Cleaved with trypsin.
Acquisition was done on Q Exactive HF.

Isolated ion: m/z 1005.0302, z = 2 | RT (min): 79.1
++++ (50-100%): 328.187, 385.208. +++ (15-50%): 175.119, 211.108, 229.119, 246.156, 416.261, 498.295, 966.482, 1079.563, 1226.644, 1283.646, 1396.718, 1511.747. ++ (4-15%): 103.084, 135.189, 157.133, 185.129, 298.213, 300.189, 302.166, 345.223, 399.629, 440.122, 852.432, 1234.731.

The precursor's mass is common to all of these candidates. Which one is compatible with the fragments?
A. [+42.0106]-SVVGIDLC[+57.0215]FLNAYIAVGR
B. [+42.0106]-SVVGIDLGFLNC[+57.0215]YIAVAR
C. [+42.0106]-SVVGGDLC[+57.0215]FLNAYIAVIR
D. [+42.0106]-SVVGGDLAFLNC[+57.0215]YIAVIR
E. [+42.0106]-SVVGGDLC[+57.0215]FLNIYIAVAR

The answer is B. b and y ion matches: 8 for A, 15 for B, 4 for C, 4 for D and 7 for E.

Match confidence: 99%
Peaks accounted for: y1 at 175.12 | y2 at 246.16 | y3 at 345.22 | y4 at 416.26 | y7 at 852.43 | y8 at 966.48 | y9 at 1079.56 | y10 at 1226.64 | y11 at 1283.65 | y12 at 1396.72 | y13 at 1511.75 | b2 at 229.12 | b3 at 328.19 | b4 at 385.21 | b5 at 498.30 | b2-H2O at 211.11 | a3 at 300.19 | int. IA-CO at 157.13 | int. IA at 185.13